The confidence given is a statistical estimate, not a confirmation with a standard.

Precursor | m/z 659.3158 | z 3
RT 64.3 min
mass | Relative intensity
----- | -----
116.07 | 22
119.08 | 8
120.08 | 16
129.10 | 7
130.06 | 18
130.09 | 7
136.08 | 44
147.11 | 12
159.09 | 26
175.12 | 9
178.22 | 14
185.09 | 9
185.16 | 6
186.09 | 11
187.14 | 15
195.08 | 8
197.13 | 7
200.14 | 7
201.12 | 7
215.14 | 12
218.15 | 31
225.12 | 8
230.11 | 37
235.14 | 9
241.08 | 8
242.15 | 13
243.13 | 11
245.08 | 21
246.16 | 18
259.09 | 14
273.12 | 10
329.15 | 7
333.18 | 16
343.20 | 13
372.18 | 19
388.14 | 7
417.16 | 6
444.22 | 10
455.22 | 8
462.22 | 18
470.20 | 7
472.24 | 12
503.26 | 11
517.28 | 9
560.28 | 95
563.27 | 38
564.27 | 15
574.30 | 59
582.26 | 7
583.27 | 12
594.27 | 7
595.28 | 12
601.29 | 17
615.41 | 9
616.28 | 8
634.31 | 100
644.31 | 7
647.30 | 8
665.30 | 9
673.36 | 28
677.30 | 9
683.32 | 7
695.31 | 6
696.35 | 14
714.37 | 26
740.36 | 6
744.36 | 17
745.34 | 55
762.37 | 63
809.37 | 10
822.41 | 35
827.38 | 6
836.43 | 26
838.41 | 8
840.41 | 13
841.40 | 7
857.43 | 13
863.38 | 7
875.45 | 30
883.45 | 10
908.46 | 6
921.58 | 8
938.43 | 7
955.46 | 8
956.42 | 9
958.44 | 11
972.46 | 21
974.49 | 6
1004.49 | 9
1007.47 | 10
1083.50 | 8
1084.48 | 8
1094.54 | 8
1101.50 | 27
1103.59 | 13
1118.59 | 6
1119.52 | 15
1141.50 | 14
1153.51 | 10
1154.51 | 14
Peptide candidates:
* TQLEELE[+14.0157]DELQATEDAK (0.90)
Modifications: methylation on E7 | Elemental formula: C82H134N20O36 | Explained intensity: 46% | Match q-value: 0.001 | Neutral mass: 1974.926 Da | Order not shown by the fragments: T1-Q2
Peak identities: 147.11 y1, 218.15 y2, 333.18 y3, 462.22 y4, 563.27 y5, 634.31 y6, 762.37 y7, 875.45 y8, 1004.49 y9, 1119.52 y10, 230.11 b2, 343.20 b3, 472.24 b4, 601.29 b5, 714.37 b6, 857.43 b7, 972.46 b8, 1101.50 b9, 129.10 y1-H2O, 130.09 y1-NH3, 200.14 y2-H2O, 201.12 y2-NH3, 744.36 y7-H2O, 745.34 y7-NH3, 455.22 b4-NH3, 583.27 b5-H2O, 1084.48 b9-NH3, 215.14 internal LE-CO, 225.12 internal LE-H2O, 241.08 internal EE-H2O, 242.15 internal QL, 243.13 internal LE, 245.08 internal DE, 259.09 internal EE, 372.18 internal LEE, 388.14 internal E[+14.0157]DE, 417.16 internal ATED

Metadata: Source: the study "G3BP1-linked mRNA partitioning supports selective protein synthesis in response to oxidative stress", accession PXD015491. This sample is of Homo sapiens origin. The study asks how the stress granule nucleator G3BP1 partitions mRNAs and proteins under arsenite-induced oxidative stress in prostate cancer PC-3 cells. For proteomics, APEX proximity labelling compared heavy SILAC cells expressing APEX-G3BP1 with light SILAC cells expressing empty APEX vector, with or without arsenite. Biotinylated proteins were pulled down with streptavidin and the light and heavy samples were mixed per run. Recorded for this sample: strain: PC-3; material: cells; extract: streptavidin pull-down of APEX-biotinylated proteins; silac mix: light empty-vector APEX control and heavy APEX-G3BP1. Proteins were digested with trypsin. Fragmentation: HCD; instrument: Orbitrap Fusion Lumos.